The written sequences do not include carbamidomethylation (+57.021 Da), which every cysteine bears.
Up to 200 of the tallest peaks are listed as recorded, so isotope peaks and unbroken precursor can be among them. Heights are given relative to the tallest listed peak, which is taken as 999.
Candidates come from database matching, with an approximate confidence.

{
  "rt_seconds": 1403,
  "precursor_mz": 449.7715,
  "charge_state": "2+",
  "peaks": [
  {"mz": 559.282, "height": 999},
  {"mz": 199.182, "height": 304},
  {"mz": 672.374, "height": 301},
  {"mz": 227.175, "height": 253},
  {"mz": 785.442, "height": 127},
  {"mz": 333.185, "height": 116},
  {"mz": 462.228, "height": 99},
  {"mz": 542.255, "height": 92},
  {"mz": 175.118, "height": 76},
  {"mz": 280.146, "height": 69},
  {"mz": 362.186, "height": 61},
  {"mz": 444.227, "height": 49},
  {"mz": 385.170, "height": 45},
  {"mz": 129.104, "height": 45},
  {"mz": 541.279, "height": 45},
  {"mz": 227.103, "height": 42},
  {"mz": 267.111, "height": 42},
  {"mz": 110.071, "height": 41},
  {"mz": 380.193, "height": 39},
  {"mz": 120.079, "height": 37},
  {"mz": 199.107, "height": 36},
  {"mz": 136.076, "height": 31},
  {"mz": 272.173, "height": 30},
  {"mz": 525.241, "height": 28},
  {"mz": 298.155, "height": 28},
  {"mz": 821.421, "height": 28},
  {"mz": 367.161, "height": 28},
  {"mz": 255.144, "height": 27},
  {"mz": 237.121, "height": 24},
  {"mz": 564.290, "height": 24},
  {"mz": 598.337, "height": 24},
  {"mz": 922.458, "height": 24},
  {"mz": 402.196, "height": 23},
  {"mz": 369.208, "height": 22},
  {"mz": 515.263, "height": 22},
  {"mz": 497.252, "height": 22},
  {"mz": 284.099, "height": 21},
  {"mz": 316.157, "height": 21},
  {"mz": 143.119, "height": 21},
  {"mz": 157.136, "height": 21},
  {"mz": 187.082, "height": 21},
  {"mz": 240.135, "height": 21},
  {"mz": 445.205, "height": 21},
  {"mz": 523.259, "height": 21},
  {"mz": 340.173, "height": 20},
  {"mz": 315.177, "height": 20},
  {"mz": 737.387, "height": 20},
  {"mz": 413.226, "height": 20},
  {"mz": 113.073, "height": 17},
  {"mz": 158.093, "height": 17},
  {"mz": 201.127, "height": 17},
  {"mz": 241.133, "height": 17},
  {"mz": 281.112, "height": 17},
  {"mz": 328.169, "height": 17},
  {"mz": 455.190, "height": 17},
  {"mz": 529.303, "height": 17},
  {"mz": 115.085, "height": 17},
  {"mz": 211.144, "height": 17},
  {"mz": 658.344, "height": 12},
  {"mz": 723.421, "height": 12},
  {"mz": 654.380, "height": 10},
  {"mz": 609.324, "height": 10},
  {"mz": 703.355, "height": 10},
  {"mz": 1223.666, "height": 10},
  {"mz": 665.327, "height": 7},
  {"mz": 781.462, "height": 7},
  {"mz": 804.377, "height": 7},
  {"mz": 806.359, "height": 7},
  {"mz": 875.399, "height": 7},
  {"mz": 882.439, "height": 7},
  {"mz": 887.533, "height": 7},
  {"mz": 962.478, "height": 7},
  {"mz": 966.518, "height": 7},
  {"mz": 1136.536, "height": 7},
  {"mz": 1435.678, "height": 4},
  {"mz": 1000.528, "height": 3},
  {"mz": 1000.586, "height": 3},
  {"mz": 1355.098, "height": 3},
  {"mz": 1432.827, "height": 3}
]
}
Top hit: ILIPEGTR [confident]
PTMs: none
Mass error: +0.1 ppm
Explained intensity: 71%
Cleavages seen: 6 of 7
From protein: Acetyltransferase component of pyruvate dehydrogenase complex (DLAT, A0A5F9C6Y0)
Residues: 274-281
Taxon: Oryctolagus cuniculus
Observed mass: 897.528 Da
Residues whose order the peaks leave open: G6-T7
Matched peaks: 158.09 y1-NH3+ | 175.12 y1+ | 199.11 internal PE-CO | 199.18 a2+ | 211.14 internal IP | 227.10 internal PE | 227.18 b2+ | 280.15 y5++ | 315.18 y3-H2O+ | 316.16 y3-NH3+ | 328.17 y6-NH3++ | 333.19 y3+ | 385.17 internal PEGT | 444.23 y4-H2O+ | 445.21 y4-NH3+ | 462.23 y4+ | 541.28 y5-H2O+ | 542.26 y5-NH3+ | 559.28 y5+ | 672.37 y6+ | 785.44 y7+

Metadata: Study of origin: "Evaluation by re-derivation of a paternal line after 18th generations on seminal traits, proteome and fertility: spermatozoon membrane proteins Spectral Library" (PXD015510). The origin of the sample is Oryctolagus cuniculus cuniculus. Sample details: strain: paternal line R; material: spermatozoa. Digestion: trypsin. Acquisition was done on TripleTOF 5600.